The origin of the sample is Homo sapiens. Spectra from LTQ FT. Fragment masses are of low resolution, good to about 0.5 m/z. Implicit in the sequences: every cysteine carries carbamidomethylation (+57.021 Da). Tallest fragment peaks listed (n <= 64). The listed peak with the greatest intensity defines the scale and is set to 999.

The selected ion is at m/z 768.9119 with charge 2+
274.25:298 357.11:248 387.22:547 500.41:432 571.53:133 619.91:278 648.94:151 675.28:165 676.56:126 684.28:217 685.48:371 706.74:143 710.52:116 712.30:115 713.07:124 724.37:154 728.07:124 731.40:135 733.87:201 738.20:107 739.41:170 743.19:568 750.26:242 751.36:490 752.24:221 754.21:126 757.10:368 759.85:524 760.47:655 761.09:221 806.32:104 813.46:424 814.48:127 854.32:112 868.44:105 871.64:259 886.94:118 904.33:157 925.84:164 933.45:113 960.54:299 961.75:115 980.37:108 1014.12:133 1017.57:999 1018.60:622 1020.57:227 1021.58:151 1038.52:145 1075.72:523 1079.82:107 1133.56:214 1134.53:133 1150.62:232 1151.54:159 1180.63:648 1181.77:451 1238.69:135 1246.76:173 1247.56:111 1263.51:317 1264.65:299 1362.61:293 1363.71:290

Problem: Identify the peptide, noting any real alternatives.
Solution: (-18.01)-EYKDRFTDILVR 95%

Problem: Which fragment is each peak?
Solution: 387.22 is y3; 759.85 is precursor-H2O++; 500.41 is y4; 1263.51 is b10; 1264.65 is b10 isotope; 274.25 is y2; 1362.61 is b11; 1363.71 is b11 isotope; 1150.62 is b9; 1020.57 is b8-NH3; 1133.56 is b9-NH3; 1246.76 is b10-NH3; 1151.54 is b9 isotope; 904.33 is b7-H2O; 1021.58 is b8-NH3 isotope; 1247.56 is b10-NH3 isotope

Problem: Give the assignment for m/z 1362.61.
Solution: Identity of m/z 1362.61: b11 - the first 11 residues (EYKDRFTDILV), charge 1+.

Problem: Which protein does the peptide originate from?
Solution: ATP-dependent RNA helicase DHX15 (DHX15, O43143), residues 141 to 152.